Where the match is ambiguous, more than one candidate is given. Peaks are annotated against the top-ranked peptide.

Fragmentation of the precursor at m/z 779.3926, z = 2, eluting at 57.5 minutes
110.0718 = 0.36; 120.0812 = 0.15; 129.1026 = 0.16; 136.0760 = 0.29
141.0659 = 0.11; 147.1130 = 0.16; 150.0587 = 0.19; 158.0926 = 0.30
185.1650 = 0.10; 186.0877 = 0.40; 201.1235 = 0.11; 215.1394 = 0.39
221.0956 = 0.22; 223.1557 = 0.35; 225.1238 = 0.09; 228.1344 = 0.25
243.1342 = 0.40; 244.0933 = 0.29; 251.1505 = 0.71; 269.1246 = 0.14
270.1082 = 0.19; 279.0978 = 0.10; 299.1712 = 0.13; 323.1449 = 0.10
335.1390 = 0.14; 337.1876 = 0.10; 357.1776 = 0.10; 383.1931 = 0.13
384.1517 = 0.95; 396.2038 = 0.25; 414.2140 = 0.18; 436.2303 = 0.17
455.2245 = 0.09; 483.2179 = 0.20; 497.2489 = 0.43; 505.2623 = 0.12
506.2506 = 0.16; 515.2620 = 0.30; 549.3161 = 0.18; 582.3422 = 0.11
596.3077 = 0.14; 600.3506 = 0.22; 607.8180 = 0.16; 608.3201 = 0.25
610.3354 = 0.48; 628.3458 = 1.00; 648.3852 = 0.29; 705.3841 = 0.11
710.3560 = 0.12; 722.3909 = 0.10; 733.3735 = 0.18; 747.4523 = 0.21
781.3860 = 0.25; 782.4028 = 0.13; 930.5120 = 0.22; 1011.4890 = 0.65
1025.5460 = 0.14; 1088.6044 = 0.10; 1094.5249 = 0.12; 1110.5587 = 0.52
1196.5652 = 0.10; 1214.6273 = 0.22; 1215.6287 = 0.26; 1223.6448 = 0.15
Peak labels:
110.0718,imm. H
136.0760,imm. Y
150.0587,y1
158.0926,internal NA-CO
186.0877,internal NA
215.1394,internal TL
221.0956,y2
223.1557,a2
228.1344,internal IN
251.1505,b2
269.1246,internal PGN
299.1712,internal INA
335.1390,y3
384.1517,internal PGND
396.2038,b3-H2O
414.2140,b3
483.2179,internal PGNDV
497.2489,b4-H2O
506.2506,b9²⁺
515.2620,b4
596.3077,internal PGNDVI
600.3506,a5
610.3354,b5-H2O
628.3458,b5
1011.4890,b9
1110.5587,b10
1223.6448,b11
Top candidate: HLYTLPGNDVINAM
Confidence in the match: 0.99
Lower-ranked matches: -
Chemical formula: C69H108N18O21S | Theoretical neutral mass: 1556.7657 Da | Error: +3.2 ppm | Matched intensity: 62% | Specificity: one end was not made by the enzyme | Residues the ladder does not order: H1-L2, P6-D9

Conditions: Protease used: trypsin. Fragmentation was done with HCD.